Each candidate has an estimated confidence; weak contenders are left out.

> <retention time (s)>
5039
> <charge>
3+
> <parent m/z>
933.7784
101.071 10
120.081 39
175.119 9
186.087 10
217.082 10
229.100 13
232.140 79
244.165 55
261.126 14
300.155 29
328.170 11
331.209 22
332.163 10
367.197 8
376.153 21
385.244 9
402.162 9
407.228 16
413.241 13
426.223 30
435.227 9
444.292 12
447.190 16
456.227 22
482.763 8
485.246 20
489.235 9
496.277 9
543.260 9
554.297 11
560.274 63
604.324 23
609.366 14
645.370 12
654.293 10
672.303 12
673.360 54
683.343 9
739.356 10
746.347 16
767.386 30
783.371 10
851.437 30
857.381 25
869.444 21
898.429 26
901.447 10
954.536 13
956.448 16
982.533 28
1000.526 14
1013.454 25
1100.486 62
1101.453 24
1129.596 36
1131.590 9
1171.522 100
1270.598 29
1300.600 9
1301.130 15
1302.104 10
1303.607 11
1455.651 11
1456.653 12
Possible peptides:
  ALDIM(ox)IPMVQSEGQVASDMYC(cam)LVGR | 99%
Modifications: oxidation on M5 and carbamidomethylation on C21 | Theoretical neutral mass: 2798.3111 Da | Backbone bonds with an ion: 17 of 24 | Source protein: Mitogen-activated protein kinase kinase kinase 5 (MAP3K5, Q99683) | Location: 371-395 | Species: Homo sapiens | Measured neutral mass: 2798.313 Da
Peak identities: 101.071 Q immonium, 175.119 y1, 186.087 internal GQ, 217.082 internal SE, 229.100 internal PM, 232.140 y2, 261.126 internal IM(ox), 300.155 b3, 328.170 internal PMV, 331.209 y3, 376.153 internal DIM(ox), 385.244 a4, 402.162 internal QSEG, 413.241 b4, 444.292 y4, 456.227 internal PMVQ, 489.235 internal LDIM(ox), 496.277 b5-CH4SO, 543.260 internal PMVQS, 560.274 b5, 604.324 y5, 672.303 internal PMVQSE, 673.360 b6, 767.386 y6, 898.429 y7, 901.447 b8, 1000.526 b9, 1013.454 y8, 1100.486 y9, 1171.522 y10, 1270.598 y11

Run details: Organism(s): Homo sapiens. The study examines how the apoptosis signal-regulating kinase (ASK1, ASK2, ASK3) signalosome assembles and what its stoichiometry is in human cells under stress from the lipid electrophile 4-hydroxynonenal (HNE). Tagged and endogenous ASK proteins were immunoprecipitated from cells treated with HNE or ethanol vehicle, with control pull-downs and ASK1 siRNA knockdown, then analysed by targeted mass spectrometry with calibration curves. Complexes were also separated by size exclusion chromatography. The protease used was trypsin. Fragmented by HCD.